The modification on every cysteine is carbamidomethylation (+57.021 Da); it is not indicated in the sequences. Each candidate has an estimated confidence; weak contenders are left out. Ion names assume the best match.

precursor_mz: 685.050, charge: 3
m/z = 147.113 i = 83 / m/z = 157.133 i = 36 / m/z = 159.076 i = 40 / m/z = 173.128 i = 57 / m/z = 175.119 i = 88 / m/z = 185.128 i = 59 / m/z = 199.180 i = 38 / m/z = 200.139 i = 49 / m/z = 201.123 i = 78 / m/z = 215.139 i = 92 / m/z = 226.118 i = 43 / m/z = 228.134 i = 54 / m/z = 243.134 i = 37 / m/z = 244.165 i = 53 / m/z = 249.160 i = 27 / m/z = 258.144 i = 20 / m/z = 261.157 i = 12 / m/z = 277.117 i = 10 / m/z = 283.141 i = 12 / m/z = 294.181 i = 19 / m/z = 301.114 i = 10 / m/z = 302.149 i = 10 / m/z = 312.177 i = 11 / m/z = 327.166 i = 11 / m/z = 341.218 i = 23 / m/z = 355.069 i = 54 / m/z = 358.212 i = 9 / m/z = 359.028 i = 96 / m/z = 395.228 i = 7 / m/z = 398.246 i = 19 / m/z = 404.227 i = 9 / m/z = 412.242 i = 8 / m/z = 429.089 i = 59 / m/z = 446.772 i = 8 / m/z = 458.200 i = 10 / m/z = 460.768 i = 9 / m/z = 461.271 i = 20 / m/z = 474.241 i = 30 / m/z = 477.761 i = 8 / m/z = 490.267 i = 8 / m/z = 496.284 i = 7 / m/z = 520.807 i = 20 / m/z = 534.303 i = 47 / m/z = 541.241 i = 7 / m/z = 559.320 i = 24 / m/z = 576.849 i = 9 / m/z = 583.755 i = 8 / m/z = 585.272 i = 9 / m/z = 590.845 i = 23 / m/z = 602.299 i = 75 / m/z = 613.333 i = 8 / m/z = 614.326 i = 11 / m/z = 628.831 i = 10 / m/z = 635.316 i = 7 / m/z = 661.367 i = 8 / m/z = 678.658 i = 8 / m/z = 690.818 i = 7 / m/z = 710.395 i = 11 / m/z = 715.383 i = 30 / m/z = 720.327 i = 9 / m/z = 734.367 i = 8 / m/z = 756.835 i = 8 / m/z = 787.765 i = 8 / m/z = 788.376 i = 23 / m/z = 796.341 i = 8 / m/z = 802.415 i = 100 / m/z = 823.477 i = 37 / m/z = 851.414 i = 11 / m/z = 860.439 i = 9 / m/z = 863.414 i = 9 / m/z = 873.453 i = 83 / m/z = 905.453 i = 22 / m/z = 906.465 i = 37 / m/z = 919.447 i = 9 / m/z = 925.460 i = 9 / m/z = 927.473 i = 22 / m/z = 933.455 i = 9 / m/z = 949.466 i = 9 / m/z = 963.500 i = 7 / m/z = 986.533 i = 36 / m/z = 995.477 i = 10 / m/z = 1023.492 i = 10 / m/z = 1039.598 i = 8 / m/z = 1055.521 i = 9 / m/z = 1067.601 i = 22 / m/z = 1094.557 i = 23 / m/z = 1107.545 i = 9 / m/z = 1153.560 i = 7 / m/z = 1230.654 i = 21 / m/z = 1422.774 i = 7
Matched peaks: y1 = 175.119; b2 = 200.139; LPF internal = 358.212; b7^2+ = 412.242; b8^2+ = 460.768; y4 = 474.241; b9^2+ = 534.303; y5-NH3 = 585.272; b10^2+ = 590.845; y5 = 602.299; b12-NH3^2+ = 661.367; b6 = 710.395; y6 = 715.383; y7 = 802.415; b7 = 823.477; y8 = 873.453; y9 = 986.533; a9 = 1039.598; b9 = 1067.601; y11 = 1230.654
Proposed peptide: KARPQELPFLASIQNQGR
Confidence: almost certain
Modified residues: none | Share of listed intensity explained: 31% | Bonds covered: 11 of 17 | Precursor neutral mass: 2052.128 Da | Order not fixed by the main ion series: K1-A2, R3-E6, N15-G17

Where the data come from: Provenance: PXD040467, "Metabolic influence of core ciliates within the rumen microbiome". Sample source (organism): Bos taurus. Conditions of this sample: material: rumen fluid; extract: SDS lysate, in-gel tryptic digest. Protease for the digest: trypsin. Measured on Q Exactive HF.